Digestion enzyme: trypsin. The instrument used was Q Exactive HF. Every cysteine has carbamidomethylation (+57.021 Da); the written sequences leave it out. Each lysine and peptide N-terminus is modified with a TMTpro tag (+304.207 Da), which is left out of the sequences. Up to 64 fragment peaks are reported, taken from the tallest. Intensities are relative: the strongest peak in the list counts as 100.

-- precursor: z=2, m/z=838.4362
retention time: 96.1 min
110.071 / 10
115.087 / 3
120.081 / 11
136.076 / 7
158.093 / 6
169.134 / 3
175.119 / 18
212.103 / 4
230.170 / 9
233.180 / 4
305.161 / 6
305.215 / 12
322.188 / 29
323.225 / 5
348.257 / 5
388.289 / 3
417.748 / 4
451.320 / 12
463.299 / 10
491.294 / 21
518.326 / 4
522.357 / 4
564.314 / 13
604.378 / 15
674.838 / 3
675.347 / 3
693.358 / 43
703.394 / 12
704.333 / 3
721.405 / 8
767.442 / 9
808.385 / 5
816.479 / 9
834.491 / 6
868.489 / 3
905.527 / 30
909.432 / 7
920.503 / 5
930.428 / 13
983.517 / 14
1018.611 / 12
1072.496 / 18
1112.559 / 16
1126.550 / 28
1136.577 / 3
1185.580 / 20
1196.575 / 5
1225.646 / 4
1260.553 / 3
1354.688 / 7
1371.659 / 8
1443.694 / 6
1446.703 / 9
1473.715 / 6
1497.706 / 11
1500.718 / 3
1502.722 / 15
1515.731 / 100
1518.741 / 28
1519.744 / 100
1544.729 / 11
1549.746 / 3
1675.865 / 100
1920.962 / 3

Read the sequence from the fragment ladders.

From precursor m/z 838.4362 and charge 2+, the neutral mass comes to 1674.858 Da.

y ladder from the C-terminus, baseline water + proton = 19.018:
y1 175.119: +156.101 = R
y2 322.188: +147.069 = F
y4 564.314: +242.126 = perhaps E + L/I (order unknown)
y5 693.358: +129.044 = E
y6 808.385: +115.027 = D
y7 909.432: +101.047 = T
y8 1072.496: +163.064 = Y
y9 1185.580: +113.084 = L/I
Final y -> MH+: 490.29 = W with the terminal +304.21

The b ions, taken from the N-terminus, build up from a proton (1.007):
b1 491.294: +490.287 = W with the terminal +304.21
b2 604.378: +113.084 = L/I
b3 767.442: +163.064 = Y
b4 868.489: +101.047 = T
b5 983.517: +115.028 = D
b6 1112.559: +129.042 = E
b7 1225.646: +113.087 = L/I
b8 1354.688: +129.042 = E
What remains between the final b ion and the whole peptide (MH+, less water)? 303.17 = perhaps F + R (order unknown)

The sequence assigned to this spectrum is WIYTDELEFR, and its computed mass is 1674.858 Da. The mass differences alone cannot distinguish L from I.

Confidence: 99%
Fragment assignments:
| m/z | ion |
|---|---|
| 1675.865 | precursor |
| 693.358 | y5 |
| 322.188 | y2 |
| 491.294 | b1 |
| 1185.580 | y9 |
| 175.119 | y1 |
| 1072.496 | y8 |
| 1112.559 | b6 |
| 604.378 | b2 |
| 983.517 | b5 |
| 564.314 | y4 |
| 305.215 | tag ion |
| 120.081 | imm. F |
| 463.299 | a1 |
| 767.442 | b3 |
| 1354.688 | b8 |
| 136.076 | imm. Y |
| 909.432 | y7 |
| 158.093 | y1-NH3 |
| 305.161 | y2-NH3 |
| 808.385 | y6 |
| 1225.646 | b7 |
| 675.347 | y5-H2O |
| 868.489 | b4 |